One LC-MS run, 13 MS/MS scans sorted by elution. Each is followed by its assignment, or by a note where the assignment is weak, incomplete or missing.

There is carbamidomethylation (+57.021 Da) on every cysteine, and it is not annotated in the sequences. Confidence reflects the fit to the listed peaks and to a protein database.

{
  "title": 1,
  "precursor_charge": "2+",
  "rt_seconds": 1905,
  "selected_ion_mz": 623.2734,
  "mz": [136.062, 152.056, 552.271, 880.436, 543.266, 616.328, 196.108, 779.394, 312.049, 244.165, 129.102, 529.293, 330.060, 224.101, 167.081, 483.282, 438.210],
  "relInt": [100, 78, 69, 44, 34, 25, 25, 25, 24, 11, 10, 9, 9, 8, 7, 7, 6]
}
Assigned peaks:
244.165 → y2 +PK
529.293 → y5 +PTS
616.328 → y6 +S
779.394 → y7 +Y
880.436 → y8 +T
129.102 → y1-H2O
Peptide: TS[+79.9663]PTYSPTSPK
Chance of being right: 80%
Not ruled out: T[+79.9663]SPTYSPTSPK (15%)
Taxon: Homo sapiens

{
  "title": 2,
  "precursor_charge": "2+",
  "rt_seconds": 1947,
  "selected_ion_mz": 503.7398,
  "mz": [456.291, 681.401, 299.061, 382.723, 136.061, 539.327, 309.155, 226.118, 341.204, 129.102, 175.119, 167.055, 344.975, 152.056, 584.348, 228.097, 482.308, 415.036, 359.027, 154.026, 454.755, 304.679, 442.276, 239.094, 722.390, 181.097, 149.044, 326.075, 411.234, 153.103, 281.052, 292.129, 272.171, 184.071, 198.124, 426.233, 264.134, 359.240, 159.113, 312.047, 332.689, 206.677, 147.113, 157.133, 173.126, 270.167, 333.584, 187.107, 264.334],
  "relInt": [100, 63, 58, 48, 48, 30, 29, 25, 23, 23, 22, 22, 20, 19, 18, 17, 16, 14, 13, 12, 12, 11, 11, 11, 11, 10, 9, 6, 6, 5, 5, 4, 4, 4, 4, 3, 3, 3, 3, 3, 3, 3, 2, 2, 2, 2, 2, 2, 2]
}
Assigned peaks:
175.119 → y1 +R
359.240 → y3 +AL
456.291 → y4 +P
584.348 → y5 +Q
681.401 → y6 +P
341.204 → y6++
326.075 → b3 +SGT[+79.9663]
332.689 → y6-NH3++
382.723 → y7-H3PO4++
411.234 → y8-H3PO4++
228.097 → b3-H3PO4
198.124 → int. PQ-CO
226.118 → int. PQ
Peptide: SGT[+79.9663]PQPALR
Chance of being right: 99%
Elemental formula: C39H68N13O16P
Monoisotopic mass: 1005.4645 Da
Matched intensity: 44%
Cleavages seen: 5 of 8
Taxon: Homo sapiens
Peptide ends: one end was not made by the enzyme
Order not shown by the fragments: S1-T3, A7-L8

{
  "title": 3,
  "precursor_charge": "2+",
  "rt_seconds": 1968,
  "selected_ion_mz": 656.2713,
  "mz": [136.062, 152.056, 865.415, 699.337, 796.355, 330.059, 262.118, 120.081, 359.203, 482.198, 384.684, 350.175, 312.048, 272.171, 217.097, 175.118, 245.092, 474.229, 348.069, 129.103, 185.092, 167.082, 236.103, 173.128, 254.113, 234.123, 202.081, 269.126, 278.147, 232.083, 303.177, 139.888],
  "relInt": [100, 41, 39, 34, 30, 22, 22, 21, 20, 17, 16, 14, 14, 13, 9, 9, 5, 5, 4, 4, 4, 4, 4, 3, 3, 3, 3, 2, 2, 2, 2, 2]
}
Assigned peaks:
175.118 → y1 +R
272.171 → y2 +P
359.203 → y3 +S
474.229 → y4 +D
699.337 → y6 +PQ
350.175 → y6++
482.198 → y8++ +PS[+79.9663]
262.118 → b2 +FN
384.684 → y7-H3PO4++
865.415 → y8-H3PO4
245.092 → b2-NH3
234.123 → a2
167.082 → int. SP-H2O
185.092 → int. SP
202.081 → int. NS
120.081 → immonium F
Peptide: FNSPS[+79.9663]PQDSPR
Chance of being right: 99%
Elemental formula: C52H79N16O22P
Monoisotopic mass: 1310.5292 Da
Matched intensity: 48%
Cleavages seen: 7 of 10
Taxon: Homo sapiens
Peptide ends: one end was not made by the enzyme
Order not shown by the fragments: F1-N2, P4-S5, P6-Q7

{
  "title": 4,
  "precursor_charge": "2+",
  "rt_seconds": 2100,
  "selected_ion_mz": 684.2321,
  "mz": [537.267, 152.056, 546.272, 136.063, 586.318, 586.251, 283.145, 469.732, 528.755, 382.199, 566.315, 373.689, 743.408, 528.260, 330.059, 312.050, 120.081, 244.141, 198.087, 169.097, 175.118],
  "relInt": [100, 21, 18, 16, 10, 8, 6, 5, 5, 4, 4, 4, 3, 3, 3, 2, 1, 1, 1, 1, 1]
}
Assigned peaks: nothing assigned
Peptide: unassigned

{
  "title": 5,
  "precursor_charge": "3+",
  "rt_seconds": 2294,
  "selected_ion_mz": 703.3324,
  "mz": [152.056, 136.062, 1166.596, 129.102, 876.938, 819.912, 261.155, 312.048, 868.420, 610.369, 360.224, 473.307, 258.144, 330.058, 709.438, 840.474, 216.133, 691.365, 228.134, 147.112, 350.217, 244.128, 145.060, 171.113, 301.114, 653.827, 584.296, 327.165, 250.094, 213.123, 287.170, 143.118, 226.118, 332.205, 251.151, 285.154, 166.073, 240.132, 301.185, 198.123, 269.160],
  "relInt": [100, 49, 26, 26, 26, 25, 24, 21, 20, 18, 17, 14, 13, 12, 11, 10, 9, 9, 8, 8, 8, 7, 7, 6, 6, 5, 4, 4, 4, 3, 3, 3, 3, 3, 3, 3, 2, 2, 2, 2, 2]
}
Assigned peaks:
147.112 → y1 +K
261.155 → y2 +N
360.224 → y3 +V
473.307 → y4 +L
610.369 → y5 +H
709.438 → y6 +V
840.474 → y7 +M
145.060 → b2 +SG
258.144 → b3 +L
129.102 → y1-H2O
244.128 → y2-NH3
1166.596 → y10-H3PO4
691.365 → y12-H3PO4++
819.912 → y15-H3PO4++
876.938 → y16-H3PO4++
240.132 → b3-H2O
143.118 → int. GL-CO
171.113 → int. GL
198.123 → int. SK-H2O
216.133 → int. SK
228.134 → int. LN
251.151 → int. HL
269.160 → int. ASK-H2O
285.154 → int. GLN
287.170 → int. ASK
301.114 → int. NGE
350.217 → int. VHL
Peptide: SGLNGEASKS[+79.9663]QEMVHLVNK
Chance of being right: 80%
Not ruled out: SGLNGEAS[+79.9663]KSQEMVHLVNK (15%)
Taxon: Homo sapiens

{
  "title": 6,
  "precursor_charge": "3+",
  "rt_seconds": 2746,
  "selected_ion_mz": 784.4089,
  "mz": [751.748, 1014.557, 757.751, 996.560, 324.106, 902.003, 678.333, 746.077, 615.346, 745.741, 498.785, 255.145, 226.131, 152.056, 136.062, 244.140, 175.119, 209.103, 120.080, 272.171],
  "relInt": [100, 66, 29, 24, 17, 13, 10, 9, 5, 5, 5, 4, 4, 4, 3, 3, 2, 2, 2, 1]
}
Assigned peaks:
175.119 → y1 +R
272.171 → y2 +P
996.560 → y10
498.785 → y10++
902.003 → y19++
1014.557 → y21++ +PQ
324.106 → b2 +RS[+79.9663]
678.333 → b13++
255.145 → y2-NH3
226.131 → b2-H3PO4
751.748 → p-H3PO4+++
120.080 → immonium F
Peptide: RS[+79.9663]PQPARPGSAAVPGAAFAPIPR
Chance of being right: 60%

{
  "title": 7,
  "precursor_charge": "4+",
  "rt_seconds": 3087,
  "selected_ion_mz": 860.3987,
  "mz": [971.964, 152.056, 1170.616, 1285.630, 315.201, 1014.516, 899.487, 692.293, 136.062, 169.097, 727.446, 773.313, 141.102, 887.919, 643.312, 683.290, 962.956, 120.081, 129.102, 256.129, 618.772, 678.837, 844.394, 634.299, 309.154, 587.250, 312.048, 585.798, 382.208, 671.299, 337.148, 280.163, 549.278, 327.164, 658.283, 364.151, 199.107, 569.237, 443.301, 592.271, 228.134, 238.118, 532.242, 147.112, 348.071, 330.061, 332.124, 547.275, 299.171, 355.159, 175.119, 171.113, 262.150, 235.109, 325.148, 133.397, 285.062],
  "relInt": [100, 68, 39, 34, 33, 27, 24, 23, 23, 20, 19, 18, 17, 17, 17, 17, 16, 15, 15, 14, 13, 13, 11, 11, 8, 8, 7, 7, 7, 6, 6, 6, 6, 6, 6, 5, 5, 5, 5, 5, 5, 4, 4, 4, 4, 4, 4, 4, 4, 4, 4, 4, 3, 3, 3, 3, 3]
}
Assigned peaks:
147.112 → y1 +K
315.201 → y3 +PA
443.301 → y4 +K
727.446 → y7 +GLN
899.487 → y9 +GD
1014.516 → y10 +D
1170.616 → y12 +GV
585.798 → y12++
1285.630 → y13 +N[+0.9840]
643.312 → y13++
678.837 → y14++ +A
844.394 → y17++ +AME
887.919 → y18++ +S
592.271 → y18+++
971.964 → y20++ +PA
199.107 → b2 +TP
692.293 → b13++
129.102 → y1-H2O
962.956 → y20-H2O++
355.159 → b4-H3PO4
618.772 → b12-H2O++
683.290 → b13-H2O++
171.113 → a2
141.102 → int. PA-CO
169.097 → int. PA
228.134 → int. LN
238.118 → int. SPA-H2O
256.129 → int. SPA
327.164 → int. PASA
332.124 → int. AME
364.151 → int. SFE
587.250 → int. PASAME
120.081 → immonium F
Peptide: TPS[+79.9663]SPSKSPASFEIPASAMEAN[+0.9840]GVDGDGLNKPAK
Chance of being right: 90%
Elemental formula: C143H229N38O56PS
Monoisotopic mass: 3437.5698 Da
Matched intensity: 72%
Cleavages seen: 14 of 33
Taxon: Homo sapiens
Order not shown by the fragments: T1-P2, S3-E13, P15-A16, A18-E20, G23-V24, G26-D27, G28-N30, P32-A33

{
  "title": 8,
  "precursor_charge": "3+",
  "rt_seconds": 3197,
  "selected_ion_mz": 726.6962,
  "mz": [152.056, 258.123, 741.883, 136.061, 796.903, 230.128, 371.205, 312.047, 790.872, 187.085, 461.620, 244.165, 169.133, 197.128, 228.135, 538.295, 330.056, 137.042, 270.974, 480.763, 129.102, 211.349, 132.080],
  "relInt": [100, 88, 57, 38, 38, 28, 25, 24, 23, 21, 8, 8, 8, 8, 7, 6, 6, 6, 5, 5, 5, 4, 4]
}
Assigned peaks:
244.165 → y2 +PK
790.872 → y15++
258.123 → b2 +AW
371.205 → b3 +I
129.102 → y1-H2O
538.295 → y6-H3PO4
741.883 → y15-H3PO4++
230.128 → a2
169.133 → int. PV-CO
197.128 → int. PV
228.135 → int. VQ
Peptide: AWIVQPVSGAVYDRPGAS[+79.9663]PK
Chance of being right: 85%
Not ruled out: AWIVQPVS[+79.9663]GAVYDRPGASPK (5%)
Elemental formula: C96H149N26O30P
Monoisotopic mass: 2177.0671 Da
Matched intensity: 50%
Cleavages seen: 4 of 19
Taxon: Homo sapiens
Peptide ends: one end was not made by the enzyme
Order not shown by the fragments: A1-W2, V4-Q5, P6-S18, P19-K20

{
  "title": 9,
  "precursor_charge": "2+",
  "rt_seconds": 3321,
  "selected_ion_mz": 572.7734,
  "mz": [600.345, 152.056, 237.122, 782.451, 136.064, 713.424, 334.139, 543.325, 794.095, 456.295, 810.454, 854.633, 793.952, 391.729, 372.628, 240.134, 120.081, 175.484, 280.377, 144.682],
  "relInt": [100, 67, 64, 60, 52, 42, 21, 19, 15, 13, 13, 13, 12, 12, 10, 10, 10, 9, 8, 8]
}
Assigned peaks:
456.295 → y4
543.325 → y5 +S
600.345 → y6 +G
713.424 → y7 +L
782.451 → y8-H3PO4
391.729 → y8-H3PO4++
334.139 → b3-H3PO4
237.122 → a2
Peptide: TYS[+79.9663]LGSALRP
Chance of being right: 90%
Elemental formula: C47H78N13O18P
Monoisotopic mass: 1143.5325 Da
Matched intensity: 59%
Cleavages seen: 4 of 9
Taxon: Homo sapiens
Peptide ends: one end was not made by the enzyme
Order not shown by the fragments: T1-S3, A7-P10

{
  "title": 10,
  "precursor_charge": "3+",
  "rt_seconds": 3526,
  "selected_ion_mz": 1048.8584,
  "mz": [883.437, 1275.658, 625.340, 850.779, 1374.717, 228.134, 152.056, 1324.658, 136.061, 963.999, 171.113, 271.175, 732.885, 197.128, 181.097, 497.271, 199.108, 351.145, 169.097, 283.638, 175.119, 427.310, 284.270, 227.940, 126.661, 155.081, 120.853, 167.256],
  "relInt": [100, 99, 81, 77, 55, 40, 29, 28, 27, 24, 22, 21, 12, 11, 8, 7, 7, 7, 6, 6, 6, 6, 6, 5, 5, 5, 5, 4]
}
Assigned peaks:
175.119 → y1 +R
625.340 → y6
1324.658 → y25++
171.113 → b2 +GL
228.134 → b3 +G
497.271 → b6 +APT
1275.658 → y25-H3PO4++
1374.717 → y27-H3PO4++
155.081 → int. GP
169.097 → int. AP
181.097 → int. PT-H2O
199.108 → int. PT
Peptide: GLGAPTPPSGLSQGPTSWLRPPPTS[+79.9663]PGPQAR
Chance of being right: 40%
Not ruled out: GLGAPTPPSGLSQGPTS[+79.9663]WLRPPPTSPGPQAR (5%)

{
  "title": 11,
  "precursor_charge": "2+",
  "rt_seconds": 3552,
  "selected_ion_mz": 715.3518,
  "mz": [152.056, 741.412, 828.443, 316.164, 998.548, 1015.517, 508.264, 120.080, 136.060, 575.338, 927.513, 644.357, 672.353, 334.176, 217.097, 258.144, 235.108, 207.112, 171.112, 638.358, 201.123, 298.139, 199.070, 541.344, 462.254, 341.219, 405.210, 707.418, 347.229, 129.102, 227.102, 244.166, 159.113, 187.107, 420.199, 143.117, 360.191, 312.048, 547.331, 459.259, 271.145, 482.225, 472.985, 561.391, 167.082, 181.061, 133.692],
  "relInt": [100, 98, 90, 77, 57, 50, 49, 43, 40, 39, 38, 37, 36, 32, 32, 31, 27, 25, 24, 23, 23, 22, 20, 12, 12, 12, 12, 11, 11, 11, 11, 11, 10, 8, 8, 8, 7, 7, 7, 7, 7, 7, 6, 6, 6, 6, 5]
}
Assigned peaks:
347.229 → y3 +LSK
462.254 → y4 +D
575.338 → y5 +L
420.199 → y7++ +PS[+79.9663]
235.108 → b2 +FS
334.176 → b3 +V
405.210 → b4 +A
129.102 → y1-H2O
644.357 → y6-H3PO4
741.412 → y7-H3PO4
828.443 → y8-H3PO4
927.513 → y9-H3PO4
998.548 → y10-H3PO4
217.097 → b2-H2O
316.164 → b3-H2O
207.112 → a2
143.117 → int. VA-CO
159.113 → int. SV-CO
171.112 → int. VA
187.107 → int. SV
201.123 → int. LS
258.144 → int. SVA
120.080 → immonium F
Peptide: FSVAVSPS[+79.9663]LDLSK
Chance of being right: 85%
Not ruled out: FSVAVS[+79.9663]PSLDLSK (10%)
Elemental formula: C61H101N14O23P
Monoisotopic mass: 1428.6902 Da
Matched intensity: 62%
Cleavages seen: 7 of 12
Taxon: Homo sapiens
Peptide ends: one end was not made by the enzyme
Order not shown by the fragments: F1-S2, V5-S6, P7-S8, L11-K13

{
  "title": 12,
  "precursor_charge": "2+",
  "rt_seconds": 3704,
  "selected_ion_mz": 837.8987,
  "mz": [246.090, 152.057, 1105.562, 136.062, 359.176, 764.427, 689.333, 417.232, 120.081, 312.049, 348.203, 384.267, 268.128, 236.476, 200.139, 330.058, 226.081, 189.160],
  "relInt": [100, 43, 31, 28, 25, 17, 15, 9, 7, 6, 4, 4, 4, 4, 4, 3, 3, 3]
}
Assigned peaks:
417.232 → y4
764.427 → y7 +PLH
246.090 → b2 +MN
359.176 → b3 +I
1105.562 → y11-H3PO4
348.203 → int. PLH
Peptide: MNILGSQS[+79.9663]PLHPSTL
Chance of being right: 65%
Not ruled out: MNILGS[+79.9663]QSPLHPSTL (25%)
Taxon: Homo sapiens

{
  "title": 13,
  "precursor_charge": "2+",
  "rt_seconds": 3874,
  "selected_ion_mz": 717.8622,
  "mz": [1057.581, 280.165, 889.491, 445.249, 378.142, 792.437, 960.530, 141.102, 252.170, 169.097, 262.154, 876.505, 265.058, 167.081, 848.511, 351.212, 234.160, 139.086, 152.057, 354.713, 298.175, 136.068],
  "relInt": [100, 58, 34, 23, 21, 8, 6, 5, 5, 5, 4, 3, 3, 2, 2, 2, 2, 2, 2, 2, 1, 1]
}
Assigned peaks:
792.437 → y6
889.491 → y7 +P
445.249 → y7++
960.530 → y8 +A
1057.581 → y9 +P
265.058 → b2 +S[+79.9663]P
378.142 → b3 +L
167.081 → b2-H3PO4
280.165 → b3-H3PO4
141.102 → int. PA-CO
169.097 → int. PA
351.212 → int. PPR
Peptide: S[+79.9663]PLPAPPRPFLY
Chance of being right: 90%
Elemental formula: C67H100N15O18P
Monoisotopic mass: 1433.7108 Da
Matched intensity: 92%
Cleavages seen: 5 of 11
Taxon: Homo sapiens
Peptide ends: one end was not made by the enzyme
Order not shown by the fragments: S1-P2, P7-Y12

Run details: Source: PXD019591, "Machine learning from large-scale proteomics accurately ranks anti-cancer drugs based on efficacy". The origin of the sample is Homo sapiens. Experimental condition: material: cancer cell line. Digestion enzyme: trypsin. The data come from Q Exactive Plus.